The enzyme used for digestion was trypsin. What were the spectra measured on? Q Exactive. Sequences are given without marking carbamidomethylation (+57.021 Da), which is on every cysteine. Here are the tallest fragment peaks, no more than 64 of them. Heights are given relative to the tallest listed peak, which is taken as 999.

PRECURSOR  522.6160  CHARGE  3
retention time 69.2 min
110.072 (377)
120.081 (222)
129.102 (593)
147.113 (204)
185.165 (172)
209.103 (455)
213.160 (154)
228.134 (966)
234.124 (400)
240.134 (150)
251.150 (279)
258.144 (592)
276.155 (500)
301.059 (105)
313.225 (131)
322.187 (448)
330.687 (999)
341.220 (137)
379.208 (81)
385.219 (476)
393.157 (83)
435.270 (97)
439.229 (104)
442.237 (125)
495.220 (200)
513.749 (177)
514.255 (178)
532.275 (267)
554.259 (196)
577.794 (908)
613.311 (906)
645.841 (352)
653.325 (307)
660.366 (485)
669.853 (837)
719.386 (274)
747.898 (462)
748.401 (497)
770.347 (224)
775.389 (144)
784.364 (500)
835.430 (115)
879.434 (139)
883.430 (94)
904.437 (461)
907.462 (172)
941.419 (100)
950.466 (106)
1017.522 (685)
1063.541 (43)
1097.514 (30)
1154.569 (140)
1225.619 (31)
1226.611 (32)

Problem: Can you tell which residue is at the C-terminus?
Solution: Lysine, i.e. K.

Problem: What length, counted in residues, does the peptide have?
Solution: It has 14 residues.

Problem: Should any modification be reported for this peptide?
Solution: No modification to report.

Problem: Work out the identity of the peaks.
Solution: 147.113: y1, 276.155: y2, 660.366: y5, 330.687: y5(2+), 775.389: y6, 904.437: y7, 1017.522: y8, 1154.569: y9, 577.794: y9(2+), 1225.619: y10, 613.311: y10(2+), 669.853: y11(2+), 719.386: y12(2+), 747.898: y13(2+), 228.134: b3, 341.220: b4, 645.841: b12(2+), 129.102: y1-18, 258.144: y2-18, 313.225: a4, 185.165: VL-28 internal, 209.103: AH internal, 213.160: VL internal, 251.150: HL internal, 322.187: LAH internal, 385.219: DIR internal, 435.270: LAHL internal, 495.220: HLED internal, 110.072: Imm-H, 748.401: y13(2+) M+1

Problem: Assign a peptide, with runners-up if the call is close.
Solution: AGVLAHLEDIRDEK (confidence 0.99)